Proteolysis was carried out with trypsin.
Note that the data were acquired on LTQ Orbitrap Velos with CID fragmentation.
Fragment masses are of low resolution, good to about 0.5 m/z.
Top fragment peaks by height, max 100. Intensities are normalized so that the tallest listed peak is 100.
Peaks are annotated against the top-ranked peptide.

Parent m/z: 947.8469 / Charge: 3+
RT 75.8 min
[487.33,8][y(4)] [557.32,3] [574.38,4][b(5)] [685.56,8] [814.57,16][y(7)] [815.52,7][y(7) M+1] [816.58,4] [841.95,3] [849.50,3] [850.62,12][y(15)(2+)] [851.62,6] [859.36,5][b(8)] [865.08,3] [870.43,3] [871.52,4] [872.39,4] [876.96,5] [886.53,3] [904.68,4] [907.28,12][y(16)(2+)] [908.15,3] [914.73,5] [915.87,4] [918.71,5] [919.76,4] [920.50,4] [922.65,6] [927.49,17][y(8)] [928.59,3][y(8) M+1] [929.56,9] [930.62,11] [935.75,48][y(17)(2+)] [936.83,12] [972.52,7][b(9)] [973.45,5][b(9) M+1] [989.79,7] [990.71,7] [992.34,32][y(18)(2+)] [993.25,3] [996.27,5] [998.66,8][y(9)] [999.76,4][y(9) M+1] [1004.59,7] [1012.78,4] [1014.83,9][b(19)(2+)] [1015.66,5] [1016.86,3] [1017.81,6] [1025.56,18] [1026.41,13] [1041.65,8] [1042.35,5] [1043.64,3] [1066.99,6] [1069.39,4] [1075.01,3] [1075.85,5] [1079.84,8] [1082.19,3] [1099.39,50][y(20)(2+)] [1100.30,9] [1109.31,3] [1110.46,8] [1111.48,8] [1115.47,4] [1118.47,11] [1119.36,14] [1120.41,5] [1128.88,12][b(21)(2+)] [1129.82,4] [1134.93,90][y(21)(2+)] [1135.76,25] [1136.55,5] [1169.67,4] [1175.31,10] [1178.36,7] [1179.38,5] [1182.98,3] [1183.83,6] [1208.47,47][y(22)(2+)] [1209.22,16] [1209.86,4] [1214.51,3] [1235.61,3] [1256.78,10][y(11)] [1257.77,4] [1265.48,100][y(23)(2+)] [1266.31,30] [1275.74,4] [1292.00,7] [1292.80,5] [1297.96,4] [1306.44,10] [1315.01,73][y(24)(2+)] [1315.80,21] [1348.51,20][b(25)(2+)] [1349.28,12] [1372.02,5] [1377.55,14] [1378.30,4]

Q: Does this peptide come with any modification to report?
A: No reportable modification.

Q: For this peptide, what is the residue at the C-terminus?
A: Lysine (K)

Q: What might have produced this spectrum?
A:
1. VNVNFADVLGIDEAKEEAIEVVNLLK (99%)